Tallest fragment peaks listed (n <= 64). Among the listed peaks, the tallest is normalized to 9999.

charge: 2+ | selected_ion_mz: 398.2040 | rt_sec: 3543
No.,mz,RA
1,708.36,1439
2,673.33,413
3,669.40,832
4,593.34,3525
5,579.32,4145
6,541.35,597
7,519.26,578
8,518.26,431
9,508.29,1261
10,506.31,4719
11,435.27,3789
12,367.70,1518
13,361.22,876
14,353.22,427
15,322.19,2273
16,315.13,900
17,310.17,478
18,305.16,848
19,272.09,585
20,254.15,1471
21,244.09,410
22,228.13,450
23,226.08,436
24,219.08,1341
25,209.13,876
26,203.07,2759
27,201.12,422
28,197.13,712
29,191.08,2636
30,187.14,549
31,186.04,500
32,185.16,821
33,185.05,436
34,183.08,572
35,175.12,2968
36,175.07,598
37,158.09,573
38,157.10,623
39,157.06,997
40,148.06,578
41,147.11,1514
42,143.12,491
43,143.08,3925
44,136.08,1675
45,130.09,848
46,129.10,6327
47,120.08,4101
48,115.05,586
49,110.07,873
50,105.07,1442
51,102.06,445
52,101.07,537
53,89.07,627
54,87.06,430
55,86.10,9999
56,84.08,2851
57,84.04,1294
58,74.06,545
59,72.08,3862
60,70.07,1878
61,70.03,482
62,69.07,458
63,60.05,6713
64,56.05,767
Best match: SSDALFR
P(correct): 0.99
Could also be: none in contention
PTMs: none; Elemental formula: C34H54N10O12; Calculated mass: 794.3923 Da; Precursor mass error: +1.5 ppm; Matched intensity: 38%; Backbone bonds with an ion: 6 of 6; Protein's organism: Saccharomyces cerevisiae; Order not fixed by the main ion series: none
Annotated peaks: 86.10 (imm. L/I), 60.05 (a1), 506.31 (y4), 120.08 (imm. F), 435.27 (y3), 175.12 (y1), 322.19 (y2), 708.36 (y6), 157.06 (b2-H2O), 305.16 (y2-NH3), 175.07 (b2), 272.09 (b3-H2O), 158.09 (y1-NH3)

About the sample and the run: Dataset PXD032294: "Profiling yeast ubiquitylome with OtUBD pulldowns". This sample is of Saccharomyces cerevisiae origin. Conditions of this sample: material: whole cell lysate, affinity pulldown eluate; medium: YPD; time: mid-exponential phase. Digestion of the proteins employed trypsin. Instrument | Q Exactive.